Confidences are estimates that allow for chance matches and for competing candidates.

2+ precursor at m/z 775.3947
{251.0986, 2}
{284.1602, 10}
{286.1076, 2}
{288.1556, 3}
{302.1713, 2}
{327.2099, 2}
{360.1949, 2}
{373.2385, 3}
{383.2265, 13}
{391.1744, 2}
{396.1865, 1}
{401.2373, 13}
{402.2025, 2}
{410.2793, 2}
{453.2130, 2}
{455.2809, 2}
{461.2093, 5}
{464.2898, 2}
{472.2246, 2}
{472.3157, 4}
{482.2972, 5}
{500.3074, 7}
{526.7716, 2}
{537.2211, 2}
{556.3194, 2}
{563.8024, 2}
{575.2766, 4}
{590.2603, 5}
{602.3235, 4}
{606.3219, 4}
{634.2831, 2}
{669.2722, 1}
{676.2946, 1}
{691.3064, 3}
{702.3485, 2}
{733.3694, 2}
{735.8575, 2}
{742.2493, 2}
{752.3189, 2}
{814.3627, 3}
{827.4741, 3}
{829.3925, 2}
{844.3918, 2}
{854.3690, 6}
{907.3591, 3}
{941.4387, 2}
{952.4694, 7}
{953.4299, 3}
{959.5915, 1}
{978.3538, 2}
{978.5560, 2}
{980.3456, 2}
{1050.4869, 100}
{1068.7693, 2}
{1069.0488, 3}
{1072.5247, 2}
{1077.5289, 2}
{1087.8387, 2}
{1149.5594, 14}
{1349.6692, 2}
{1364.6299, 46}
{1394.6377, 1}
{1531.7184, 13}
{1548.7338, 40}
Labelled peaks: 284.1602 b3-H2O+ | 302.1713 b3+ | 360.1949 int(PVY) | 383.2265 b4-H2O+ | 401.2373 b4+ | 461.2093 y5+ | 472.3157 a5+ | 482.2972 b5-H2O+ | 500.3074 b5+ | 575.2766 y11++ | 590.2603 y6+ | 691.3064 y7+ | 854.3690 y8+ | 953.4299 y9+ | 1050.4869 y10+ | 1149.5594 y11+ | 1349.6692 y13+
First choice: TVTVVPVYTEGDGGR
Confidence: near certain, 99%
Lower-ranked matches: none close
PTMs: none
Formula: C67H108N18O24
Calculated monoisotopic mass: 1548.7784 Da
Error: -2.3 ppm
Protein match: Collagen alpha-1(XII) chain (COL12A1, Q99715)
Position in protein: 1910-1924
Order taken from the database: T1-V2, G11-R15

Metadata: This one is from Homo sapiens. Tissue ground in liquid nitrogen, lysed in Triton X-100 buffer with protease inhibitors, acetone precipitated, trypsin digested, reduced and alkylated, desalted on Strata X SPE; Khib peptide enrichment for the modification analysis; timsTOF Pro LC-MS/MS. Protein cleavage by trypsin. The mass spectrometer was timsTOF Pro. Charge deconvolution was applied to those fragments whose charge was readable.